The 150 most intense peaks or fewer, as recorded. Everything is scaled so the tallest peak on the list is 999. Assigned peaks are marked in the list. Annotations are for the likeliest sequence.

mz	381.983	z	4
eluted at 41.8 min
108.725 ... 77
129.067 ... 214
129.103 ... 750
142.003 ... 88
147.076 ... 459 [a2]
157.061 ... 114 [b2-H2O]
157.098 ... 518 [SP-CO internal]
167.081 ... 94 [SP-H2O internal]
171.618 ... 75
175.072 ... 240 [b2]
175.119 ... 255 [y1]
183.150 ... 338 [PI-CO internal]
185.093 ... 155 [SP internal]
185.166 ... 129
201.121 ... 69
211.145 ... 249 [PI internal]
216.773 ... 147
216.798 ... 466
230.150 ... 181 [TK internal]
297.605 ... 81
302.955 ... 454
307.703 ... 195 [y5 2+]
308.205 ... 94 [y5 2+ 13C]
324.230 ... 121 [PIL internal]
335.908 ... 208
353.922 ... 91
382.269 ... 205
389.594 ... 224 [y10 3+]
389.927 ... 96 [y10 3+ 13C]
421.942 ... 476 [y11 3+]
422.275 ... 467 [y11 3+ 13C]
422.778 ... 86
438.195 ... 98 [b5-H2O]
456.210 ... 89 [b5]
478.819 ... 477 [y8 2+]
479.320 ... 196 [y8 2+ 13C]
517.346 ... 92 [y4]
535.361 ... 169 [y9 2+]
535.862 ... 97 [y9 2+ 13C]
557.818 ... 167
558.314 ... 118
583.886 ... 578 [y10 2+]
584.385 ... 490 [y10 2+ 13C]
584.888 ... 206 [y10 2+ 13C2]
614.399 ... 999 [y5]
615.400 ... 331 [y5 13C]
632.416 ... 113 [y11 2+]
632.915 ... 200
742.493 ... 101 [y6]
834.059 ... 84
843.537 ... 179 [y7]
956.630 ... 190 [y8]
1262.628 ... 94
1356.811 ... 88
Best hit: SSSPPILTKPTLKR [99%]
Elemental formula: C68H121N19O20
Calculated mass: 1523.9035 Da
Cleavages seen: 10 of 13
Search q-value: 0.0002
Measured neutral mass: 1523.903 Da

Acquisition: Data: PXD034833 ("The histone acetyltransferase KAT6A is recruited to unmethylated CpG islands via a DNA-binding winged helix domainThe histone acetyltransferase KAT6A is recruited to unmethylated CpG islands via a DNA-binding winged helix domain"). Biological source: Homo sapiens. Affinity purification–mass spectrometry to identify interaction partners of the histone acetyltransferase KAT6A. FLAG-HA-tagged wild-type KAT6A, a winged helix WH1 KQ-AA DNA-binding mutant and a FLAG-HA-GFP control were stably expressed in HEK293 cells and immunoprecipitated, in biological triplicates. The sample: strain: HEK293; material: cells; extract: FLAG immunoprecipitation. Protein digestion was performed with trypsin. Acquired on Q Exactive HF with HCD.